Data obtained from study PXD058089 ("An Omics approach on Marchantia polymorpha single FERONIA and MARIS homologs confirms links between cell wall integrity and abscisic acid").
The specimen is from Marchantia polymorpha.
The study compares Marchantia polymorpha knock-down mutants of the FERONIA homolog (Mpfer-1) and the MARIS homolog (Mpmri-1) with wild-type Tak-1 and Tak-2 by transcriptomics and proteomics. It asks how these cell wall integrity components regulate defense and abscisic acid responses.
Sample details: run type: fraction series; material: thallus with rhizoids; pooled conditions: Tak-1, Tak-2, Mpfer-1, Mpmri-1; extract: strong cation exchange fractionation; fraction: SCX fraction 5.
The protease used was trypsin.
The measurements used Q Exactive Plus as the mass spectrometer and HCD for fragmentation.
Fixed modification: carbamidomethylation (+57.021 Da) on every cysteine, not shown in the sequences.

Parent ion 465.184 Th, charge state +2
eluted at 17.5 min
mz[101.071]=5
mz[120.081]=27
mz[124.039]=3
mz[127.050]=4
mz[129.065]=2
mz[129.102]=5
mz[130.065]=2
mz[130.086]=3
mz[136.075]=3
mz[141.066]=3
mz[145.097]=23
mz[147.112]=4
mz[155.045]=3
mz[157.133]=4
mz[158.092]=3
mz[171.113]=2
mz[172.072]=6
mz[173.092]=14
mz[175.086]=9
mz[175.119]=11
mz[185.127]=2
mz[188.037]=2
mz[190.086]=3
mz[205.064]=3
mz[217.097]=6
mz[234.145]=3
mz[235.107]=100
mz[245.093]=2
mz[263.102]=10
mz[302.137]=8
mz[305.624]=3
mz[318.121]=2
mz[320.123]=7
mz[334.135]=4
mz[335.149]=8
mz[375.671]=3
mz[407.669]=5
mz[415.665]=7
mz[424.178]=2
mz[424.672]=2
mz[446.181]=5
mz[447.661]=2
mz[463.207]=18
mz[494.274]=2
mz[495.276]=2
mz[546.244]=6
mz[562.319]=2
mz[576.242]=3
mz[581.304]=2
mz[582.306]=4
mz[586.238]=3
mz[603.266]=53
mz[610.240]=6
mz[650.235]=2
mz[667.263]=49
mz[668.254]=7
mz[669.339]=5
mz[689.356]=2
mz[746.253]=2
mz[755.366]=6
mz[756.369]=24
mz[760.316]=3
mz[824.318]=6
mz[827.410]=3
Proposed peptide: DFGM(ox)QCR, confident, 99%
Molecular formula: C36H56N12O13S2
Calculated monoisotopic mass: 928.3531 Da
Share of listed intensity explained: 64%
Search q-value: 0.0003
Protein: NAD-dependent epimerase/dehydratase domain-containing protein (AXG93_464s1100, A0A176WQI7)
Peak assignments: 175.12 (y1) | 335.15 (y2) | 463.21 (y3) | 610.24 (y4) | 305.62 (y4^2) | 667.26 (y5) | 334.14 (y5^2) | 407.67 (y6^2) | 263.10 (b2) | 320.12 (b3) | 158.09 (y1-NH3) | 318.12 (y2-NH3) | 446.18 (y3-NH3) | 546.24 (y4-CH4SO) | 603.27 (y5-CH4SO) | 650.24 (y5-NH3) | 302.14 (y5-CH4SO^2) | 375.67 (y6-CH4SO^2) | 245.09 (b2-H2O) | 235.11 (a2) | 205.06 (internal GM(ox)) | 101.07 (Q immonium) | 120.08 (F immonium)